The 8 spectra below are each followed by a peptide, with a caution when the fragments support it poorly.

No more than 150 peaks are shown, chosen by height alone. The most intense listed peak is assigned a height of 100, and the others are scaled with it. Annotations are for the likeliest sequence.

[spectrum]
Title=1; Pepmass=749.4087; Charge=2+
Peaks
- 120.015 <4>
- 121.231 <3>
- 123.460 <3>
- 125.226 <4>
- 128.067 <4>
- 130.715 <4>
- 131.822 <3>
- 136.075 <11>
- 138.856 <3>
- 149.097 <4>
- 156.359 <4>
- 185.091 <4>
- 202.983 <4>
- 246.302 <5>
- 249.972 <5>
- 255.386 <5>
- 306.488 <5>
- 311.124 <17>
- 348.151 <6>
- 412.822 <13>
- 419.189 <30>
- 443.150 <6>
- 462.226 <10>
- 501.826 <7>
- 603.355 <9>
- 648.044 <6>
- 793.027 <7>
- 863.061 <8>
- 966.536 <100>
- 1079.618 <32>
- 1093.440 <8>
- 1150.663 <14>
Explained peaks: [(136.075, "imm. Y"), (185.091, "b2"), (348.151, "b3"), (419.189, "b4"), (603.355, "y5"), (966.536, "y8"), (1079.618, "y9"), (1150.663, "y10")]
Suggested sequence: SPYAISYLPLAFR (very likely)
Calculated mass: 1496.8028 Da | Precursor error: +0.1 ppm | Explained intensity: 59% | Backbone bonds with an ion: 5 of 12 | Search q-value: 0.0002

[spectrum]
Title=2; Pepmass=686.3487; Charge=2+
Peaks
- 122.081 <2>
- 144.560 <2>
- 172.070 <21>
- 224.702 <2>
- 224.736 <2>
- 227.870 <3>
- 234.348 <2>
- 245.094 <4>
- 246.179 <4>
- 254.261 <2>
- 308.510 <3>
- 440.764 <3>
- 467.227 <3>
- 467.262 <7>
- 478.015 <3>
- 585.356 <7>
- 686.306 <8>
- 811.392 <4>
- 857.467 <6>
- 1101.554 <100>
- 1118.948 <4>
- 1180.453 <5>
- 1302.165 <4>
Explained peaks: [(172.070, "b2"), (245.094, "int PM[Oxidation]"), (246.179, "y2"), (585.356, "y5"), (857.467, "y8"), (1101.554, "y10")]
Suggested sequence: GNVPM[Oxidation]NGTPEIVK (very likely)
Calculated mass: 1370.6864 Da | Precursor error: -2.6 ppm | Explained intensity: 70% | Backbone bonds with an ion: 5 of 12 | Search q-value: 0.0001 | Taxon: Arabidopsis thaliana

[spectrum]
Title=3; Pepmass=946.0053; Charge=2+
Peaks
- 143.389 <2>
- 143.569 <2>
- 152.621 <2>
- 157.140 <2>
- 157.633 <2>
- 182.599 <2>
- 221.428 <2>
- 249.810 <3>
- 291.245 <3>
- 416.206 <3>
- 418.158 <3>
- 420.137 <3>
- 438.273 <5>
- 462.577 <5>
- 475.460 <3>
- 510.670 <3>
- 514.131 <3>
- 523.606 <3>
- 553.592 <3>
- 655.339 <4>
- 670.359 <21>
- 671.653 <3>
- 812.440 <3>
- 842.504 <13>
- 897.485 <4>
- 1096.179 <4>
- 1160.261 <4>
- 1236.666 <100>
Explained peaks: [(655.339, "b7"), (670.359, "y6"), (897.485, "y8"), (1236.666, "y11")]
Suggested sequence: GDLGAQIPLEQVPAAQQR (toss-up)

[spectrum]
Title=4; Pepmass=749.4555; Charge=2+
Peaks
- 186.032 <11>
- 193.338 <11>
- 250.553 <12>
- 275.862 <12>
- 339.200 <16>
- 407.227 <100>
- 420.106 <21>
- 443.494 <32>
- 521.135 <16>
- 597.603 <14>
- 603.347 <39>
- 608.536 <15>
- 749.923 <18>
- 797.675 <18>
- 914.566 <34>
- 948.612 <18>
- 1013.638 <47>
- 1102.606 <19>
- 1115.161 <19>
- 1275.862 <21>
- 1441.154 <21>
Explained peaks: [(339.200, "b4-H2O"), (407.227, "y3"), (603.347, "y5"), (914.566, "y8"), (1013.638, "y9")]
Suggested sequence: VASVQVVVIPVPYK (very likely)
Calculated mass: 1496.8967 Da | Precursor error: -0.1 ppm | Explained intensity: 46% | Backbone bonds with an ion: 4 of 13 | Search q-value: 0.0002

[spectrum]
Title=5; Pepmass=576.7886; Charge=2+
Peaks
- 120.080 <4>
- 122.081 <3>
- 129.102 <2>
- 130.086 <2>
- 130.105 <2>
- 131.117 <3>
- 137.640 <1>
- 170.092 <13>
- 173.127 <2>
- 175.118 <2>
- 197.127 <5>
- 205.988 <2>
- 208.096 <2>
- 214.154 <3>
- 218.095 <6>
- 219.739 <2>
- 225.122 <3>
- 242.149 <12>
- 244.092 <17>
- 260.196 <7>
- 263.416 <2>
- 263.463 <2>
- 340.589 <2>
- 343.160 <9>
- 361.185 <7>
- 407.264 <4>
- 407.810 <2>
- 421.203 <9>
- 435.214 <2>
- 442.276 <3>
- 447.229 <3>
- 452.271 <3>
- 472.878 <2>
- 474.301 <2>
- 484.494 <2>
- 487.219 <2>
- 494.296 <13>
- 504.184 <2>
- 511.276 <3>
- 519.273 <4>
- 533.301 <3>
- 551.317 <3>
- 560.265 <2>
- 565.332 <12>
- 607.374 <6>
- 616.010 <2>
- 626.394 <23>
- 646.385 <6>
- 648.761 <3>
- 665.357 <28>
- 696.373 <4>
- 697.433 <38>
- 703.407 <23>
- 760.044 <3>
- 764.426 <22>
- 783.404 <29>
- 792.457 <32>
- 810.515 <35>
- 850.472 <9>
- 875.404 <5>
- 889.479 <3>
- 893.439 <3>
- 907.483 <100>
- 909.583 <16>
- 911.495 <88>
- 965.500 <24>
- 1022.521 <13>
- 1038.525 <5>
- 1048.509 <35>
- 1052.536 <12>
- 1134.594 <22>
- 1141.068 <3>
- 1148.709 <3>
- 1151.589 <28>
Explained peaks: [(120.080, "imm. F"), (129.102, "y1-H2O"), (130.086, "y1-NH3"), (218.095, "a2"), (260.196, "y2"), (407.264, "y3"), (494.296, "y4"), (607.374, "y5"), (792.457, "y7"), (889.479, "y8-H2O"), (907.483, "y8"), (1038.525, "y9")]
Suggested sequence: NMDGQLSFLK (near certain)
Calculated mass: 1151.5645 Da | Precursor error: -1.6 ppm | Explained intensity: 23% | Backbone bonds with an ion: 7 of 9 | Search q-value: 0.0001

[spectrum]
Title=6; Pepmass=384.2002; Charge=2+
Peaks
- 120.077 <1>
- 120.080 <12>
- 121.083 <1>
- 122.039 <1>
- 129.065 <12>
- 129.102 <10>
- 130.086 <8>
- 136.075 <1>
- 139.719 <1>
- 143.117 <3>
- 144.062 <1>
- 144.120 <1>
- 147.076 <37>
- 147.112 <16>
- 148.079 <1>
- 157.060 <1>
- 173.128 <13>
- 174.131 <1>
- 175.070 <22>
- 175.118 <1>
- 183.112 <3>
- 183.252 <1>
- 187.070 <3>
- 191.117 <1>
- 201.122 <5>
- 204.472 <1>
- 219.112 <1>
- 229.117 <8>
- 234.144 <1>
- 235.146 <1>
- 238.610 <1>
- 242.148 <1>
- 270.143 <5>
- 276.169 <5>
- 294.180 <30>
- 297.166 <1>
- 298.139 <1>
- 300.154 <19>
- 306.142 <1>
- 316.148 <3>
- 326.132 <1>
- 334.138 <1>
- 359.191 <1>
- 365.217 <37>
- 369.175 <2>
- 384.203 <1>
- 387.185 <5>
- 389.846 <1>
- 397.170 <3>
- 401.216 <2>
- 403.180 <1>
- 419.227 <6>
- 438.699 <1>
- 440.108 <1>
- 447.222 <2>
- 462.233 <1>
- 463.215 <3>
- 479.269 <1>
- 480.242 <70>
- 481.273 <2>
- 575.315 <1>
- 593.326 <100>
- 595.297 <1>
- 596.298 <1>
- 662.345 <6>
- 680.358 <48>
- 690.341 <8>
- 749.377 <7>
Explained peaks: [(120.080, "imm. F"), (121.083, "imm. F 13C"), (129.102, "y1-H2O"), (130.086, "y1-NH3"), (147.076, "a2"), (147.112, "y1"), (148.079, "a2 13C"), (157.060, "b2-H2O"), (173.128, "int SL-CO"), (174.131, "int SL-CO 13C"), (175.070, "b2"), (183.112, "int SL-H2O"), (187.070, "int DA"), (191.117, "int AF-CO"), (201.122, "int SL"), (219.112, "int AF"), (229.117, "int LD"), (270.143, "b3-H2O"), (276.169, "y2-H2O"), (294.180, "y2"), (297.166, "y5++"), (298.139, "int SLD-H2O"), (300.154, "int LDA"), (316.148, "int SLD"), (334.138, "int DAF"), (365.217, "y3"), (387.185, "int SLDA"), (403.180, "b4"), (447.222, "int LDAF"), (462.233, "y4-H2O"), (463.215, "y4-NH3"), (480.242, "y4"), (575.315, "y5-H2O"), (593.326, "y5"), (662.345, "y6-H2O"), (680.358, "y6")]
Suggested sequence: SSLDAFK (near certain)
Calculated mass: 766.3861 Da | Precursor error: -0.4 ppm | Explained intensity: 89% | Backbone bonds with an ion: 6 of 6 | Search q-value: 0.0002 | Taxon: Arabidopsis thaliana

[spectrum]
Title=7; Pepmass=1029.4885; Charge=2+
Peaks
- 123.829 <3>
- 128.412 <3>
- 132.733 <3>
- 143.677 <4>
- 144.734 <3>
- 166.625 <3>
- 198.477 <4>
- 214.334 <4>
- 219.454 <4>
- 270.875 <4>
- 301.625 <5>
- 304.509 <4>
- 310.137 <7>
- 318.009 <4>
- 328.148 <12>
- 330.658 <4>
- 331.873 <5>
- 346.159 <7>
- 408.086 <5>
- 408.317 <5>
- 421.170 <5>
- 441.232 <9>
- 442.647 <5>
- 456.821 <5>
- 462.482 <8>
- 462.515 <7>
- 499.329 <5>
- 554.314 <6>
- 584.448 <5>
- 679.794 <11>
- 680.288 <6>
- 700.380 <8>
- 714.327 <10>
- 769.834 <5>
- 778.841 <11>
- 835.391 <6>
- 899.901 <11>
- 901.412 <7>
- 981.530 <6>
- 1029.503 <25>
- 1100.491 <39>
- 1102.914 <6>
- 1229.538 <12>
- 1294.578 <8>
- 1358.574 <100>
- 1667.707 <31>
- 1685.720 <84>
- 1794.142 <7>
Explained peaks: [(310.137, "int EPT-H2O"), (328.148, "int EPT"), (441.232, "int PTEI"), (554.314, "int PTEII"), (679.794, "b12++"), (700.380, "y7"), (769.834, "b14-H2O++"), (778.841, "b14++"), (899.901, "b16++"), (1100.491, "b10"), (1229.538, "b11"), (1294.578, "b12-CH4SO"), (1358.574, "b12"), (1667.707, "b15-H2O"), (1685.720, "b15")]
Suggested sequence: VDRPADEM[Oxidation]AVEEPTEIIGA (very likely)
Calculated mass: 2056.9623 Da | Precursor error: +0.1 ppm | Explained intensity: 66% | Backbone bonds with an ion: 6 of 18 | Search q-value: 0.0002

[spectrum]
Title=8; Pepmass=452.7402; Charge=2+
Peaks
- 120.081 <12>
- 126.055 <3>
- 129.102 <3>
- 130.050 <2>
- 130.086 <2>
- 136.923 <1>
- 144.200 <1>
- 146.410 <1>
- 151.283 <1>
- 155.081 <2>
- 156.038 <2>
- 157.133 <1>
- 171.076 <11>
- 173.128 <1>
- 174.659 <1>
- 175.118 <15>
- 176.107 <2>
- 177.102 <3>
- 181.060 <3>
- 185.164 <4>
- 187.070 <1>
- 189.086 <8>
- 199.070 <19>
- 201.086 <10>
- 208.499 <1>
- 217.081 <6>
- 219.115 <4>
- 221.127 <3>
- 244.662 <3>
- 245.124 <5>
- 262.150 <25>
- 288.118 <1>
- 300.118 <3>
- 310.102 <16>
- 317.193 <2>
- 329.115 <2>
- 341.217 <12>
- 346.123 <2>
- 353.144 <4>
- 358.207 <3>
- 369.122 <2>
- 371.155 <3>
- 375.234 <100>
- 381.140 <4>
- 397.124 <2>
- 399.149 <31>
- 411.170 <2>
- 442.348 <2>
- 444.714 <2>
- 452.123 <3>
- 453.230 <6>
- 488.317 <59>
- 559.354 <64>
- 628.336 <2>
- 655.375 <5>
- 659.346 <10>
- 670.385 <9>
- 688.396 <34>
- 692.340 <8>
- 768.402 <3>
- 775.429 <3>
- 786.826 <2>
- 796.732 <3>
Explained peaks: [(175.118, "y1"), (189.086, "a2"), (199.070, "b2-H2O"), (201.086, "int EA"), (217.081, "b2"), (244.662, "y4++"), (245.124, "y2-NH3"), (262.150, "y2"), (288.118, "int SEA"), (346.123, "b3"), (358.207, "y3-NH3"), (375.234, "y3"), (399.149, "b4-H2O"), (488.317, "y4"), (559.354, "y5"), (670.385, "y6-H2O"), (688.396, "y6"), (775.429, "y7")]
Suggested sequence: ESEAILSR (near certain)
Calculated mass: 903.4662 Da | Precursor error: -0.3 ppm | Explained intensity: 71% | Backbone bonds with an ion: 7 of 7 | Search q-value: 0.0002

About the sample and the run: Origin (species): Arabidopsis thaliana. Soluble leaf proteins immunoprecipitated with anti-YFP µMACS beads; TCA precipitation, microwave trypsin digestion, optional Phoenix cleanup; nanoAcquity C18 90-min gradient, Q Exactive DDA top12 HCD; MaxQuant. The proteins underwent trypsin digestion. Instrument = Q Exactive. Fragment peaks have been charge-reduced to 1+ wherever their charge could be determined.